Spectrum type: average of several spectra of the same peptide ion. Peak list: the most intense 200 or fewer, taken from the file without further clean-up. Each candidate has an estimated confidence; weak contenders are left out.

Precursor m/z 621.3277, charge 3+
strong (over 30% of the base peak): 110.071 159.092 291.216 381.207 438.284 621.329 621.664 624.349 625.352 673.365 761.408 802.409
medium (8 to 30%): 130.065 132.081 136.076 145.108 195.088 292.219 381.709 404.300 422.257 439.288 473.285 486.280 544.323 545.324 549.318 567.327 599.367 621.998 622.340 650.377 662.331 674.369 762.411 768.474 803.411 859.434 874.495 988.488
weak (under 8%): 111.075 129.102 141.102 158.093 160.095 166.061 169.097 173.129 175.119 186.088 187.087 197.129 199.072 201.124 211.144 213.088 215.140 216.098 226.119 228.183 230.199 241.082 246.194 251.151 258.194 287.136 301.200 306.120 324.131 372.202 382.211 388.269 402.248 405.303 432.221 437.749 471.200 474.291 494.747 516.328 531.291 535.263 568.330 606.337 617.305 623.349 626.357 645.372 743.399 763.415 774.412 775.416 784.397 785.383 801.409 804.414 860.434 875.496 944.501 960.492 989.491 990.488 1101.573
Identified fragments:
291.216: y1 +K[iTRAQ4plex]
438.284: y2 +F
567.327: y3 +E
624.349: y4 +G
761.408: y5 +H
381.207: y5 2+
874.495: y6 +I
437.749: y6 2+
258.194: b1 +[iTRAQ4plex]-L
473.285: b3 +TN
544.323: b4 +A
673.365: b5 +E
802.409: b6 +E
988.488: b7 +W
1101.573: b8 +I
549.318: y3-H2O
606.337: y4-H2O
743.399: y5-H2O
372.202: y5-H2O 2+
784.397: b6-H2O
785.383: b6-NH3
230.199: a1
516.328: a4
645.372: a5
774.412: a6
960.492: a7
621.329: parent 3+
158.093: NA-CO internal
186.088: NA internal
195.088: HG internal
216.098: TN internal
251.151: IH internal
287.136: TNA internal
306.120: HGE-H2O internal
324.131: HGE internal
471.200: HGEF internal
110.071: immonium H
159.092: immonium W
145.108: tag ion
111.075: immonium H M+1
160.095: immonium W M+1
292.219: y1 M+1
381.709: y5 2+ M+1
382.211: y5 2+ M+2
439.288: y2 M+1
474.291: b3 M+1
545.324: b4 M+1
568.330: y3 M+1
621.664: parent 3+ M+1
621.998: parent 3+ M+2
622.340: parent 3+ M+3
625.352: y4 M+1
626.357: y4 M+2
674.369: b5 M+1
762.411: y5 M+1
763.415: y5 M+2
775.416: a6 M+1
803.411: b6 M+1
804.414: b6 M+2
875.496: y6 M+1
989.491: b7 M+1
990.488: b7 M+2
Best hit: [iTRAQ4plex]-LTNAEEWIHGEFK[iTRAQ4plex] (prob. 99%)
Mods: an iTRAQ 4-plex tag on the N-terminus and an iTRAQ 4-plex tag on K13
Formula: C80[13C]6H128N20[15N]2O24
Matched intensity: 81%
Residues the ladder does not order: T2-N3

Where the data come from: The material is from Plasmodium falciparum. Peptides were fragmented with HCD.